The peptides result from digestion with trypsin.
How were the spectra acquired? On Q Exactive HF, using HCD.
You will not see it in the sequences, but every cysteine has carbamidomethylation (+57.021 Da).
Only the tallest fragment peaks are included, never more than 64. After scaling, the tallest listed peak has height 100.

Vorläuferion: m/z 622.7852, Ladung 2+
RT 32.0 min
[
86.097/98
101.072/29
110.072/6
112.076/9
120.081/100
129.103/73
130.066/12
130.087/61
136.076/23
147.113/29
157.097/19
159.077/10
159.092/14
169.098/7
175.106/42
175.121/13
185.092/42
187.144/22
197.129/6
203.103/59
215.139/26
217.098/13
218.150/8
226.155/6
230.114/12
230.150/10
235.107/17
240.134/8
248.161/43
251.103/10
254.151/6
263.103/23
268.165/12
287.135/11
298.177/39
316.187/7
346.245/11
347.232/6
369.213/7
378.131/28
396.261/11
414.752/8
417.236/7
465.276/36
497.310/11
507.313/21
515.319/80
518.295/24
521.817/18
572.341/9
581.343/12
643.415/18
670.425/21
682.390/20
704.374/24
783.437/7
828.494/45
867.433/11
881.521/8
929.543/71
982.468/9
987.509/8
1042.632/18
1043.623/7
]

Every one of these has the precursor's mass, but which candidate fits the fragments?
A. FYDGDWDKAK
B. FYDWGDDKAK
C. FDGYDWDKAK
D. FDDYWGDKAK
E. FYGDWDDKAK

FDDYWGDKAK (D). A count of matched b and y ions gives 3 for A, 3 for B, 5 for C, 9 for D and 3 for E.

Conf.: 99%
Annotated peaks: F immonium (120.081); y1-H2O (129.103); y1-NH3 (130.087); Y immonium (136.076); y1 (147.113); W immonium (159.092); y2 (218.150); a2 (235.107); b2 (263.103); y3 (346.245); b3 (378.131); y5 (518.295); y6 (704.374); y7 (867.433); y8 (982.468)